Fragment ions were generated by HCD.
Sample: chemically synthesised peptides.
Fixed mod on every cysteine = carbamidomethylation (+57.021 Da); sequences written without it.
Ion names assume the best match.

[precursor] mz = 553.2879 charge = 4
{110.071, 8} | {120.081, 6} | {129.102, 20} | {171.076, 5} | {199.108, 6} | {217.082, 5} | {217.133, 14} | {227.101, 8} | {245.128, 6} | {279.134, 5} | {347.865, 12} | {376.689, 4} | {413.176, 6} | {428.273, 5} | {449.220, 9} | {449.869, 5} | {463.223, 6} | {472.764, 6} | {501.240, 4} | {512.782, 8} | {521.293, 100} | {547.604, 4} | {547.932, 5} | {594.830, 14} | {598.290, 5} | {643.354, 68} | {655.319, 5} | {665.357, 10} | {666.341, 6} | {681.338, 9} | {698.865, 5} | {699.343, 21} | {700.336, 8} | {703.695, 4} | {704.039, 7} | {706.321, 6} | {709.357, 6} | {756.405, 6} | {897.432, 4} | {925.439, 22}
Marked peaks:
y3+ 428.27
y8++ 472.76
y9++ 521.29
y9+++ 347.87
y10++ 594.83
y11++ 643.35
y13++ 756.41
y17+++ 665.36
y18+++ 703.70
b2+ 217.08
b4+ 501.24
b5+ 598.29
b6+ 699.34
b8+ 925.44
b8++ 463.22
y9-NH3++ 512.78
y12-H2O++ 698.87
internal PT 199.11
internal PF-CO 217.13
internal PE 227.10
internal PF 245.13
F immonium 120.08
Leading candidate: TDQRPTPEPFPATSKERPR
Assignment confidence: near certain
Modifications: none; Elemental formula: C95H152N30O31; Calculated mass: 2209.1240 Da; Error: -0.7 ppm; Bond coverage: 10 of 18; Precursor neutral mass: 2209.122 Da; Residues whose order the peaks leave open: Q3-R4, P7-E8, A12-E16, R17-R19